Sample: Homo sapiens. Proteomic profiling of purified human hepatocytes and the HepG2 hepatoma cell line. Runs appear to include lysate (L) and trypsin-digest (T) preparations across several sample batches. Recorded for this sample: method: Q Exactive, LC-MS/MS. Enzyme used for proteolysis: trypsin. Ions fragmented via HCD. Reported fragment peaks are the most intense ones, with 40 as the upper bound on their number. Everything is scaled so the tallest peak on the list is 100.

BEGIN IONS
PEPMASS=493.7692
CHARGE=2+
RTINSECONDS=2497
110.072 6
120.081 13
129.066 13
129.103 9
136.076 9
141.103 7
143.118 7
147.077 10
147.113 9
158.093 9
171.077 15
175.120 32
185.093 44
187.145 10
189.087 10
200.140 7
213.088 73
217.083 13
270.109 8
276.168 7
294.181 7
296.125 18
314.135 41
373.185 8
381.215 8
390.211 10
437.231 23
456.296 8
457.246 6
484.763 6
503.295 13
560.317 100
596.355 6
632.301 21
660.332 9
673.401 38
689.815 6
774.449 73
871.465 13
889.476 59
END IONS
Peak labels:
175.120: y1
276.168: y2
390.211: y3
503.295: y4
560.317: y5
673.401: y6
774.449: y7
889.476: y8
213.088: b2
314.135: b3
158.093: y1-NH3
373.185: y3-NH3
871.465: y8-H2O
296.125: b3-H2O
185.093: a2
484.763: precursor-H2O++
189.087: internal-DT-CO
217.083: internal-DT
Proposed sequence: PDTLGLNTR - 99%
Calculated monoisotopic mass: 985.5193 Da; Precursor error: +4.6 ppm; Explained intensity: 72%; Cleavages seen: 8 of 8; Neutral mass: 985.524 Da; Residues the ladder does not order: none